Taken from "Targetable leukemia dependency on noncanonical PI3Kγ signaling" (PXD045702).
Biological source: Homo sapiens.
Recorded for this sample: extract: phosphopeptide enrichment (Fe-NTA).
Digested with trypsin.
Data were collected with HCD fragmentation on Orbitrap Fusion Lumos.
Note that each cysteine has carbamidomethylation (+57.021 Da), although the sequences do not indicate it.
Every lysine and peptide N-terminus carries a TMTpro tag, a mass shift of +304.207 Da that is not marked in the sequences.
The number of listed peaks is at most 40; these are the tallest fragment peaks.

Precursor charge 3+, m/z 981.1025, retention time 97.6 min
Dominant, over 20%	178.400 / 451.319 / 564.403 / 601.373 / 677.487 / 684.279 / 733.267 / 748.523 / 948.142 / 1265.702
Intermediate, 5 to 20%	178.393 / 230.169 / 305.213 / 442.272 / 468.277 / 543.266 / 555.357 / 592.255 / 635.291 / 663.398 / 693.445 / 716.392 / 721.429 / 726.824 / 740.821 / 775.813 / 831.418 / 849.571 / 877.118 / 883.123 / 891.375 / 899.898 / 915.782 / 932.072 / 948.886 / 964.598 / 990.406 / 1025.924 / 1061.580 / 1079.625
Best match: RGT(+79.97)GQS(+79.97)DDS(+79.97)DIWDDTALIK
Probability correct: 0.85
Runners-up: none
Modifications: phosphorylation on T3, phosphorylation on S6 and phosphorylation on S9; Monoisotopic mass: 2940.2842 Da; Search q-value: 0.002; Protein: Survival motor neuron protein (SMN1, Q16637); Location: 23-41; Residues the ladder does not order: R1-I11
Peak labels: 451.319 -> y(1) | 564.403 -> y(2) | 677.487 -> y(3) | 748.523 -> y(4) | 849.571 -> y(5) | 964.598 -> y(6) | 1079.625 -> y(7) | 1265.702 -> y(8) | 601.373 -> b(3)-H3PO4 | 592.255 -> b(8)-H3PO4++ | 733.267 -> b(10)-H3PO4++ | 305.213 -> tag ion